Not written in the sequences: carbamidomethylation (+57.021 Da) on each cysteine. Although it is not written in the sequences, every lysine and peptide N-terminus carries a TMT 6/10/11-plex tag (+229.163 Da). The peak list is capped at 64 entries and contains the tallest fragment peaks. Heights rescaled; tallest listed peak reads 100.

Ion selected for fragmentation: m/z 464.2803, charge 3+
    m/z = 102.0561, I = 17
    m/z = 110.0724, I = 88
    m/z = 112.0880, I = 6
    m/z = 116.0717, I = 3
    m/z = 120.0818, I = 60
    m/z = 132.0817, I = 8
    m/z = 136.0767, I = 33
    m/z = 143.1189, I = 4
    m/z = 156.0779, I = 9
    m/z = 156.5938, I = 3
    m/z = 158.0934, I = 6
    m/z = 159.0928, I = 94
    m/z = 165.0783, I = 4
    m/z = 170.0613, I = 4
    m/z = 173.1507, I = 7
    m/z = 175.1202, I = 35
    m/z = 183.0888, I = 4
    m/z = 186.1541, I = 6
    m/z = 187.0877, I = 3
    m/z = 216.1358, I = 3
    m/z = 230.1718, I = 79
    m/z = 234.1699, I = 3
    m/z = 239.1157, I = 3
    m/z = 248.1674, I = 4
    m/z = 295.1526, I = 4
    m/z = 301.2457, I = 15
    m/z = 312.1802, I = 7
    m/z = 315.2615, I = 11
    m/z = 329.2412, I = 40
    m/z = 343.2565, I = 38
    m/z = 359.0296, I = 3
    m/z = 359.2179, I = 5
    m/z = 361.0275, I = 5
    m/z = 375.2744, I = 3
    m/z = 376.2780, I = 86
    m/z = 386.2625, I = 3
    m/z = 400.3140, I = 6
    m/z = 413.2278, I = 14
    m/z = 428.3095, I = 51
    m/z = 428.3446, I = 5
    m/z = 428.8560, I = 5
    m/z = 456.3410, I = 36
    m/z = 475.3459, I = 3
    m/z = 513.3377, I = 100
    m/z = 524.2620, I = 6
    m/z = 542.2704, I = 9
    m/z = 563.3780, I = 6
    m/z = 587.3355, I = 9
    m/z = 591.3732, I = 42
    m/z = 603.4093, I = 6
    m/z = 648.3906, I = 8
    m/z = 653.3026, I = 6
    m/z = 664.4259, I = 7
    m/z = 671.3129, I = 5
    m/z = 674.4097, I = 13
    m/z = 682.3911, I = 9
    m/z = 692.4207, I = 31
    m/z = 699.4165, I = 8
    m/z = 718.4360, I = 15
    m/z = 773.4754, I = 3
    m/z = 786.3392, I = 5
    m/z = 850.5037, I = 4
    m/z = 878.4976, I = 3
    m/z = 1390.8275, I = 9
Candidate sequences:
  VVYTWHK: 99%
PTMs: only the fixed ones
Chemical formula: C62[13C]8H105N13[15N]2O14
Calculated mass: 1389.8175 Da
Precursor mass error: +1.2 ppm
Cleavages seen: 6 of 6
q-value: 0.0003
Specificity: one end was not made by the enzyme
Residues the ladder does not order: none
Explained peaks: 376.2780 (y1 +K); 513.3377 (y2 +H); 699.4165 (y3 +W); 329.2412 (b1 +V); 428.3095 (b2 +V); 591.3732 (b3 +Y); 692.4207 (b4 +T); 878.4976 (b5 +W); 682.3911 (y3-17); 674.4097 (b4-18); 301.2457 (a1); 400.3140 (a2); 563.3780 (a3); 664.4259 (a4); 850.5037 (a5); 1390.8275 (prec); 110.0724 (imm(H)); 136.0767 (imm(Y)); 159.0928 (imm(W)); 230.1718 (whole tag)

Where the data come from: The sample derives from Cupriavidus necator H16. Proteins were digested with trypsin. Mass spectrometer used: Q Exactive. These are deconvoluted peaks, so an ion of higher charge, the precursor included, can appear at its 1+ m/z.